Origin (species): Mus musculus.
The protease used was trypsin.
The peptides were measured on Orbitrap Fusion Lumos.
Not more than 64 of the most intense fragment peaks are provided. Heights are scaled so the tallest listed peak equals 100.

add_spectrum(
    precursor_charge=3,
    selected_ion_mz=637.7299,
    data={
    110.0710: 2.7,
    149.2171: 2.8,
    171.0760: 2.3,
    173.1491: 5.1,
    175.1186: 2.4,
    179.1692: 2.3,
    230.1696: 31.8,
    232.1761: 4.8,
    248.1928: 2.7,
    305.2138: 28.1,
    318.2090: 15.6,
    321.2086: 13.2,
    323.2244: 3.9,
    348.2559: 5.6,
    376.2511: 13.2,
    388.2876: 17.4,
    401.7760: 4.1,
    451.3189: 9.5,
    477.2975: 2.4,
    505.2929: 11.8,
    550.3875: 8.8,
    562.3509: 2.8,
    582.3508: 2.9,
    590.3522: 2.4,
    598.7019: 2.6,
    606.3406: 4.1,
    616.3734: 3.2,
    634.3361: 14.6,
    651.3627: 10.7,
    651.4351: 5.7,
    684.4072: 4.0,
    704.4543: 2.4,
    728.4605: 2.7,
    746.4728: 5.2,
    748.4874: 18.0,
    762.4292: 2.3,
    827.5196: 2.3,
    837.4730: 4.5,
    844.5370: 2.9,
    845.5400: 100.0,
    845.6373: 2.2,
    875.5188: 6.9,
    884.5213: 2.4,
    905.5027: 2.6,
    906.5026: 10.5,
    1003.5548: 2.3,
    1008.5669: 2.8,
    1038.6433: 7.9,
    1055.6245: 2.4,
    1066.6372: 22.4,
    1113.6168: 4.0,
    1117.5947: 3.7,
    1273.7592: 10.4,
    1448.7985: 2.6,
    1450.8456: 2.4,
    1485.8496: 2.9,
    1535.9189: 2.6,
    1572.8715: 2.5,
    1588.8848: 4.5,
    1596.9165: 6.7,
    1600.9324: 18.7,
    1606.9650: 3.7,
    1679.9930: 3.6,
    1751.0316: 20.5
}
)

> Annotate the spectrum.
550.39 y2 +K(+304.21)V, 651.44 y3 +T, 748.49 y4 +P, 845.54 y5 +P, 1535.92 y8 +EEK(+304.21), 376.25 b1 +(+304.21)-A, 505.29 b2 +E, 634.34 b3 +E, 1066.64 b4 +K(+304.21), 582.35 b5^2 +P, 348.26 a1, 477.30 a2, 606.34 a3, 1038.64 a4, 562.35 internal EK(+304.21), 728.46 internal K(+304.21)PPT, 305.21 intact tag

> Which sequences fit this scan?
(+304.21)-AEEK(+304.21)PPTK(+304.21)V
Reliability: 0.99

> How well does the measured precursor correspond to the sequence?
Taking 637.7292 as the calculated m/z, the error equals +1.1 ppm.

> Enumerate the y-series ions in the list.
y2, y3, y4, y5 and y8.